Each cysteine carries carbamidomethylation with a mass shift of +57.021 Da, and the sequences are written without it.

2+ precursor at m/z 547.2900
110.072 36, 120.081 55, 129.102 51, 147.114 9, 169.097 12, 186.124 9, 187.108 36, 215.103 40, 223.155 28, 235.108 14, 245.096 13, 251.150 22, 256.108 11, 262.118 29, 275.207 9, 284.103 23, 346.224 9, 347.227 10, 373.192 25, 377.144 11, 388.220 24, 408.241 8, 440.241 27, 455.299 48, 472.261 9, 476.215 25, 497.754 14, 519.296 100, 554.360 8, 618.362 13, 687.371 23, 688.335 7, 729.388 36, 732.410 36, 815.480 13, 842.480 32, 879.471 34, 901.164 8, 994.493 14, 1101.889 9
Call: VDFNVPM[Oxidation]KK (0.99)
Modifications: oxidation on M7
Formula: C49H80N12O14S
Mass error: +1.5 ppm
From protein: Phosphoglycerate kinase 2 (PGK2, P07205)
Location: 23-31
Organism: Homo sapiens
Measured neutral mass: 1092.565 Da
Identified fragments: y1 (147.114) | y2 (275.207) | y4 (519.296) | y5 (618.362) | y6 (732.410) | y7 (879.471) | y7²⁺ (440.241) | y8 (994.493) | y8²⁺ (497.754) | b2 (215.103) | b4 (476.215) | y1-H2O (129.102) | y4-CH4SO (455.299) | y7-CH4SO (815.480) | y7-CH4SO²⁺ (408.241) | a2 (187.108) | int(PM[Oxidation]) (245.096) | int(FN) (262.118) | int(PM[Oxidation]K) (373.192) | int(DFN) (377.144) | int(VPM[Oxidation]K) (472.261) | Imm-F (120.081)

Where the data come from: Sample from Homo sapiens. Enzymatic digestion was performed using trypsin. The data were collected using HCD fragmentation.